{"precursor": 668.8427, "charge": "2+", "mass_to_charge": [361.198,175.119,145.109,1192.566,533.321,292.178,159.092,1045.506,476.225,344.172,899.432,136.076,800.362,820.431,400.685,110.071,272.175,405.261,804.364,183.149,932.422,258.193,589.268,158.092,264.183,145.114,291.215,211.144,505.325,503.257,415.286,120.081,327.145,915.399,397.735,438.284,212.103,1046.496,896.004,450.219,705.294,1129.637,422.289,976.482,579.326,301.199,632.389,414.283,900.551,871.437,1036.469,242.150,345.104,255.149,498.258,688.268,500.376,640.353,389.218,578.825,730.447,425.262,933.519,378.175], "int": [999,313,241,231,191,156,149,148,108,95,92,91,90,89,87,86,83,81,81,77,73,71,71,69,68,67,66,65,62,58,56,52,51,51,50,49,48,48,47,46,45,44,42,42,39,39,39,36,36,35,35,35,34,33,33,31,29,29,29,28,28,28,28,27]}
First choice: [iTRAQ4plex]-FLQVNDDWR (prob. 99%)
PTMs: an iTRAQ 4-plex tag on the N-terminus
Calculated monoisotopic mass: 1335.6693 Da
Mass error: +1.1 ppm
Explained intensity: 58%
Bonds covered: 7 of 8
Taxon: Mus musculus
Precursor neutral mass: 1335.671 Da
Order taken from the database: N5-D6
What each peak is:
120.081 → imm F
145.109 → whole tag
158.092 → y1-NH3
159.092 → imm W
175.119 → y1
242.150 → internal LQ
264.183 → a1
292.178 → b1
344.172 → y2-NH3
345.104 → internal NDD
361.198 → y2
405.261 → b2
476.225 → y3
505.325 → a3
533.321 → b3
632.389 → b4
688.268 → y5-NH3
705.294 → y5
804.364 → y6
915.399 → y7-NH3
932.422 → y7
976.482 → b7
1045.506 → y8

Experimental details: Species sampled: Mus musculus. Conditions of this sample: material: sperm; itraq mix: Cmtm4 knockout and wild type. The proteins had been digested by trypsin. The instrument used was Q Exactive.